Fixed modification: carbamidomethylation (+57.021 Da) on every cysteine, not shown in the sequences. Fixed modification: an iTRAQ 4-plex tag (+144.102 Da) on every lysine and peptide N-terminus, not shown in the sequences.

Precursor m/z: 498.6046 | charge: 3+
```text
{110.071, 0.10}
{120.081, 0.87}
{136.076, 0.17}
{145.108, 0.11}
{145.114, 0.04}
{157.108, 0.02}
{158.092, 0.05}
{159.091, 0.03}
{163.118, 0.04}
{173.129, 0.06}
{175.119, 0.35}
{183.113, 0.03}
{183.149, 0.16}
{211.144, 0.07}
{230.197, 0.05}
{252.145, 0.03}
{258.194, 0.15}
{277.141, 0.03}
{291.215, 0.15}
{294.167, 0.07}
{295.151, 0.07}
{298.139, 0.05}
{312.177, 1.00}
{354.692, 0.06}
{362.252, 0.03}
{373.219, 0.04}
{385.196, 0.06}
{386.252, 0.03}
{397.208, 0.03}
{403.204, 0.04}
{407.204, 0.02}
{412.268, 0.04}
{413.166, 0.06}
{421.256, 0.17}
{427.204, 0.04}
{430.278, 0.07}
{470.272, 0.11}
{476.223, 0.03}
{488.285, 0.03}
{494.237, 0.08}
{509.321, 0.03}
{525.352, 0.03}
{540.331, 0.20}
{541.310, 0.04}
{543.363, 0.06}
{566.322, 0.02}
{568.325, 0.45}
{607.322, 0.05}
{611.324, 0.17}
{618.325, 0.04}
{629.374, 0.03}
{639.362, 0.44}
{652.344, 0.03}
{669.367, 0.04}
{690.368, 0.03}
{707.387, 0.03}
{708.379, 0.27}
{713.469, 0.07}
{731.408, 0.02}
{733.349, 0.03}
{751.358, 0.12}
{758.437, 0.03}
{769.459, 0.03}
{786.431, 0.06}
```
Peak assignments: 312.177 = y2, 120.081 = immonium F, 568.325 = b3, 639.362 = b4, 175.119 = y1, 708.379 = y6, 540.331 = a3, 421.256 = b2, 136.076 = immonium Y, 611.324 = y5, 183.149 = int. PL-CO, 258.194 = b1, 145.108 = intact tag, 110.071 = immonium H, 295.151 = y2-NH3, 211.144 = int. PL, 294.167 = y2-H2O, 786.431 = b5, 354.692 = y6++, 158.092 = y1-NH3, 230.197 = a1, 427.204 = y3, 397.208 = int. PLAN[Deamidated], 758.437 = a5, 157.108 = y1-H2O
Assignment: IYFAFPLAN[Deamidated]HR [99%]
Modified residues: deamidation on N9
Mass error: -1.9 ppm
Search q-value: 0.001
Source protein: GPI inositol-deacylase (Pgap1, Q3UUQ7)
Protein positions: 368-378
Taxon: Mus musculus
Observed mass: 1492.792 Da
Residues the ladder does not order: L7-A8

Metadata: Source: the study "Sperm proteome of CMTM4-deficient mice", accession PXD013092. Derived from Mus musculus. Experimental condition: material: sperm; itraq mix: Cmtm4 knockout and wild type. Proteolysis was carried out with trypsin. Instrument for these spectra: Q Exactive.